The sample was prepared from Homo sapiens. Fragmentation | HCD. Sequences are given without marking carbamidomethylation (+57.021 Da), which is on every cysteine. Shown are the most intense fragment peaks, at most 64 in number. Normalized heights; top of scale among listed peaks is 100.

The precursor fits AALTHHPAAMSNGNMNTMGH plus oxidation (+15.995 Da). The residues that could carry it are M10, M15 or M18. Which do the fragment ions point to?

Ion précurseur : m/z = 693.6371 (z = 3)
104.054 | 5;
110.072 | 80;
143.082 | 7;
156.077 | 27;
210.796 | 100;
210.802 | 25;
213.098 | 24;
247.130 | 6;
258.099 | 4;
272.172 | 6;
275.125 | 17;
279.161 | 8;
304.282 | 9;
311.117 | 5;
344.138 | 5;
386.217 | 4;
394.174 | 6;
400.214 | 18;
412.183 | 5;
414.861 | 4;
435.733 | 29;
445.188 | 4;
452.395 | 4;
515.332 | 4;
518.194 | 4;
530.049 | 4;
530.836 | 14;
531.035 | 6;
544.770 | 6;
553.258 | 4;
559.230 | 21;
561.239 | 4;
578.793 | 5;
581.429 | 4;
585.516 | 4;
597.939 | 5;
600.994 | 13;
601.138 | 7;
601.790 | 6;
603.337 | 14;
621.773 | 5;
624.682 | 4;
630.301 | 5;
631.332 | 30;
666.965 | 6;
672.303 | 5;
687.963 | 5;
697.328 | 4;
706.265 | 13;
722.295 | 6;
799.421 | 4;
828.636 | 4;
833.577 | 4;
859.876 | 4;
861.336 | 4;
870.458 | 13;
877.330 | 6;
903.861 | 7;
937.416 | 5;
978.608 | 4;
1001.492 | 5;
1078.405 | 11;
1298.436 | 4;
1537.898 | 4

The site is M15, that is, AALTHHPAAMSNGNM[+15.9949]NTMGH. Looking at y(3) at 344.138, y(4) at 445.188 and y(5) at 559.230, the match is with M15, not with M18. Modification at M15 explains b(11)++ at 544.770, y(6) at 706.265 and y(10) at 1078.405; modification at M10 does not.

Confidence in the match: very strong
What each peak is:
immonium M: 104.054
immonium H: 110.072
b(2): 143.082
y(1): 156.077
y(2): 213.098
int(HH-CO): 247.130
int(HH): 275.125
y(3): 344.138
b(8)++: 400.214
b(9)++: 435.733
y(4): 445.188
b(11)++: 544.770
y(5): 559.230
b(12)++: 601.790
a(6): 603.337
b(13)++: 630.301
b(6): 631.332
p-CH4SO+++: 672.303
p-NH3+++: 687.963
y(6): 706.265
b(8): 799.421
b(17)-NH3++: 859.876
b(9): 870.458
y(8): 877.330
y(17)-NH3++: 903.861
b(10): 1001.492
y(10): 1078.405